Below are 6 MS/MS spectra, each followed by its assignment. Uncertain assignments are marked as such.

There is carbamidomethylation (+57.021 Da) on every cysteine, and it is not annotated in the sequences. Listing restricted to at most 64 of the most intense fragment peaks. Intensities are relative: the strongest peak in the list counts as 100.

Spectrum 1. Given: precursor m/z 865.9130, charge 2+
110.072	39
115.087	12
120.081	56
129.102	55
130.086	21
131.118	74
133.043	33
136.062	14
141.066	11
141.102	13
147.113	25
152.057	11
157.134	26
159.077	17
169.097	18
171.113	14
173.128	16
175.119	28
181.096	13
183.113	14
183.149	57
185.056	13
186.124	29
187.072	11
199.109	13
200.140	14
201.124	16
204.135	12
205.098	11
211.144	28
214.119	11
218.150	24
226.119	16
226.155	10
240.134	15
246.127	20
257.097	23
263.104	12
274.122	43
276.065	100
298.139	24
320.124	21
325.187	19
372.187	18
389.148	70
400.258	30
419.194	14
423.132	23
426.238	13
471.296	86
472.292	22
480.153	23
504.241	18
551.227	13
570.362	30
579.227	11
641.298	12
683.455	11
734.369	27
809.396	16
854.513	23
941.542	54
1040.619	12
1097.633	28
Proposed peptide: ICDFGVSGNLVAS[+79.9663]IAK - very high
Mods: phosphorylation on S13; Source protein: mitogen-activated protein kinase kinase (os-5, V5IQK3); Protein positions: 470-485; Observed mass: 1729.811 Da; Order taken from the database: I1-C2, F4-I14
Ions assigned:
m/z 147.113: y1
m/z 218.150: y2
m/z 274.122: b2
m/z 389.148: b3
m/z 129.102: y1-H2O
m/z 130.086: y1-NH3
m/z 200.140: y2-H2O
m/z 201.124: y2-NH3
m/z 400.258: y4-H3PO4
m/z 471.296: y5-H3PO4
m/z 570.362: y6-H3PO4
m/z 683.455: y7-H3PO4
m/z 854.513: y9-H3PO4
m/z 941.542: y10-H3PO4
m/z 1040.619: y11-H3PO4
m/z 1097.633: y12-H3PO4
m/z 246.127: a2
m/z 320.124: DFG internal
m/z 372.187: SGNL internal
m/z 419.194: DFGV internal
m/z 423.132: CDF internal
m/z 480.153: CDFG internal
m/z 120.081: imm. F
m/z 133.043: imm. C(cam)

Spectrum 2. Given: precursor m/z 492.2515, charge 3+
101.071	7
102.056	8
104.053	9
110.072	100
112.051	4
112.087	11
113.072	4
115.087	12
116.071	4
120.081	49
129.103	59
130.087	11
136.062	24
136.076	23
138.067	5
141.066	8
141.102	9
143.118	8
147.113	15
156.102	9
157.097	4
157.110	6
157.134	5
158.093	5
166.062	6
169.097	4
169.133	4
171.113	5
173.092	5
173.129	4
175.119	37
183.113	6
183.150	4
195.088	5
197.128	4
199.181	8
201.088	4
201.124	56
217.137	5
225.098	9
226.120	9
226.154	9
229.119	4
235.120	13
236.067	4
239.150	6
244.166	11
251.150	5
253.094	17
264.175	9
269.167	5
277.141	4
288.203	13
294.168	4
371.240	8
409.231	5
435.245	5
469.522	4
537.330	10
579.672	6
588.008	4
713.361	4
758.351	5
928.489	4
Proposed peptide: HPSPQPTHVSYPK - high
Mods: none; Source protein: NAD-specific glutamate dehydrogenase (gdh-1, P00365); Protein positions: 24-36; Observed mass: 1473.733 Da; Order taken from the database: H1-P2, S3-Q5, P6-Y11
Ions assigned:
m/z 147.113: y1
m/z 244.166: y2
m/z 928.489: y8
m/z 235.120: b2
m/z 129.103: y1-H2O
m/z 130.087: y1-NH3
m/z 226.154: y2-H2O
m/z 713.361: y6-NH3
m/z 101.071: imm. Q
m/z 110.072: imm. H
m/z 136.076: imm. Y

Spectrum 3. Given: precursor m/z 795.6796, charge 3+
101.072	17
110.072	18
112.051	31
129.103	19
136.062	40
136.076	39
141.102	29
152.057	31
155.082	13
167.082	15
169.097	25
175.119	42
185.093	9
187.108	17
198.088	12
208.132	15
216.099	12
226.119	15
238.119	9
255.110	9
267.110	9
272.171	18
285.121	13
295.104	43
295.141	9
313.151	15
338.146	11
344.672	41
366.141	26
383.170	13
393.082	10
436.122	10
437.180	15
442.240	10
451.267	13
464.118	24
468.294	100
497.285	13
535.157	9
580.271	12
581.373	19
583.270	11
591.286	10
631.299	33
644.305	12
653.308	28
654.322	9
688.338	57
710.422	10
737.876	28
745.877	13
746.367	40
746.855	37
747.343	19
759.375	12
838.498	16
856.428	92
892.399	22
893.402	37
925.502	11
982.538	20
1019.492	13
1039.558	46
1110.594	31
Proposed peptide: APGSS[+79.9663]PDHGPAPSQYPAPGSQSGR - low / APGSSPDHGPAPS[+79.9663]QYPAPGSQSGR - low
Positional isomers that this scan does not fully resolve.
Source protein: Rho guanyl nucleotide exchange factor (rgf1, Q7SHY5); Protein positions: 286-309; Observed mass: 2384.017 Da
Ions assigned, taking the likeliest candidate:
m/z 175.119: y1
m/z 591.286: y6
m/z 688.338: y7
m/z 344.672: y7++
m/z 759.375: y8
m/z 856.428: y9
m/z 1019.492: y10
m/z 169.097: b2
m/z 226.119: b3
m/z 313.151: b4
m/z 295.141: b4-H2O
m/z 141.102: a2
m/z 644.305: PAPSQY internal
m/z 101.072: imm. Q
m/z 110.072: imm. H
m/z 136.076: imm. Y

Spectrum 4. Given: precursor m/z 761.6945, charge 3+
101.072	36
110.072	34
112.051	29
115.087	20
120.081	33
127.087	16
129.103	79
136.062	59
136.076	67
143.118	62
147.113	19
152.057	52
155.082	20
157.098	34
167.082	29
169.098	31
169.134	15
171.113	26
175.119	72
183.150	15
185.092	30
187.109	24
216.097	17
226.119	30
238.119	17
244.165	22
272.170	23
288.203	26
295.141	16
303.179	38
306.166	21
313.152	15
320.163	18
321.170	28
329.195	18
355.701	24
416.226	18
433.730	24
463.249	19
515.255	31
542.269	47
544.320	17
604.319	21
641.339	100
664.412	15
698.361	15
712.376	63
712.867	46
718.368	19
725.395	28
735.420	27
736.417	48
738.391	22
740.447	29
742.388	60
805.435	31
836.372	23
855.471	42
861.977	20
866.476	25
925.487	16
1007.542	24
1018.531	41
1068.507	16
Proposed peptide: RSTGAS[+79.9663]PVQSDVYITPQSPGR - high / RS[+79.9663]TGASPVQSDVYITPQSPGR - very low / RST[+79.9663]GASPVQSDVYITPQSPGR - very low
Positional isomers that this scan does not fully resolve.
Mods: phosphorylation on S6; Source protein: Uncharacterized protein (NCU04227, Q1K6U6); Protein positions: 87-107; Observed mass: 2282.062 Da; Order taken from the database: R1-V8, Q9-V12, P16-Q17, P19-G20
Ions assigned, taking the likeliest candidate:
m/z 175.119: y1
m/z 329.195: y3
m/z 416.226: y4
m/z 641.339: y6
m/z 321.170: y6++
m/z 742.388: y7
m/z 855.471: y8
m/z 1018.531: y9
m/z 836.372: b8
m/z 542.269: b6-H3PO4
m/z 320.163: b7-H3PO4++
m/z 738.391: b8-H3PO4
m/z 433.730: b9-H3PO4++
m/z 1068.507: b11-H3PO4
m/z 295.141: PQS-H2O internal
m/z 313.152: PQS internal
m/z 101.072: imm. Q
m/z 136.076: imm. Y

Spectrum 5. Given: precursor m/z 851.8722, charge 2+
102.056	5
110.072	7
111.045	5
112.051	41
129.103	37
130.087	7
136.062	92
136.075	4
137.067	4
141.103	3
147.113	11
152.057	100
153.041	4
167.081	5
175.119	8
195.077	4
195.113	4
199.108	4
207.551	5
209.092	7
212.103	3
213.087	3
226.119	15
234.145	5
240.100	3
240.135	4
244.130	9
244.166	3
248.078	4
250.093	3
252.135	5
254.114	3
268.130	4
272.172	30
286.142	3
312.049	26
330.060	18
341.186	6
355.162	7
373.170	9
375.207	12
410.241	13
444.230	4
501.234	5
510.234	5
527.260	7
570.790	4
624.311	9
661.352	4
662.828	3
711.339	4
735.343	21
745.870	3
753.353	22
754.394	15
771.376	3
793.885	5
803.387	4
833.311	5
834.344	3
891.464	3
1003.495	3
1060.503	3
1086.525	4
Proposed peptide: DKEQGSQSLSTS[+79.9663]PMK - moderate / DKEQGSQSLST[+79.9663]SPMK - very low
Positional isomers that this scan does not fully resolve.
Observed mass: 1701.730 Da
Ions assigned, taking the likeliest candidate:
m/z 147.113: y1
m/z 375.207: y3
m/z 244.130: b2
m/z 373.170: b3
m/z 501.234: b4
m/z 1060.503: b10
m/z 129.103: y1-H2O
m/z 130.087: y1-NH3
m/z 444.230: y4-H3PO4
m/z 226.119: b2-H2O
m/z 355.162: b3-H2O
m/z 102.056: imm. E

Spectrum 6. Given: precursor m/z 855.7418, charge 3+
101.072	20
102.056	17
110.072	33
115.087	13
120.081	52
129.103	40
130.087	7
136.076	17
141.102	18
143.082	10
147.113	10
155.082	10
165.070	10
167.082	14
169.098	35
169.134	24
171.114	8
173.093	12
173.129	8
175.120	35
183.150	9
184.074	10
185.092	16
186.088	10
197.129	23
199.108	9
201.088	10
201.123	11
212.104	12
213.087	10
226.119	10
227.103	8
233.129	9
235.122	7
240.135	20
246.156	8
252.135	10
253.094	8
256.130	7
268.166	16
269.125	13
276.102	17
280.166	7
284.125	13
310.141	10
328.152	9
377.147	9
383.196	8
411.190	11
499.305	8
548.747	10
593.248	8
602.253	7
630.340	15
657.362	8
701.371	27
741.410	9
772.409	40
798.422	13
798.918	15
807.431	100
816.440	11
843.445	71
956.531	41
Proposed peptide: ANT[+79.9663]ISHVDTTTM[+15.9949]QLIAAANAQAAR - very low / ANTIS[+79.9663]HVDTTTM[+15.9949]QLIAAANAQAAR - very low / ANTISHVDT[+79.9663]TTM[+15.9949]QLIAAANAQAAR - very low / ANTISHVDTTT[+79.9663]M[+15.9949]QLIAAANAQAAR - very low
Positional isomers that this scan does not fully resolve.
Source protein: C2H2 transcription factor (NCU09496, Q7S009); Protein positions: 169-192; Observed mass: 2564.204 Da
Ions assigned, taking the likeliest candidate:
m/z 175.120: y1
m/z 246.156: y2
m/z 630.340: y6
m/z 701.371: y7
m/z 772.409: y8
m/z 843.445: y9
m/z 956.531: y10
m/z 186.088: b2
m/z 269.125: b3-H3PO4
m/z 602.253: b11-H2O++
m/z 101.072: imm. Q
m/z 110.072: imm. H

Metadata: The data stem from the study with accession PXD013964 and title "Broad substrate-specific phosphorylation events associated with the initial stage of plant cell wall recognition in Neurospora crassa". The sample is from Neurospora crassa. Digestion was done with trypsin. Spectrometer: Q Exactive.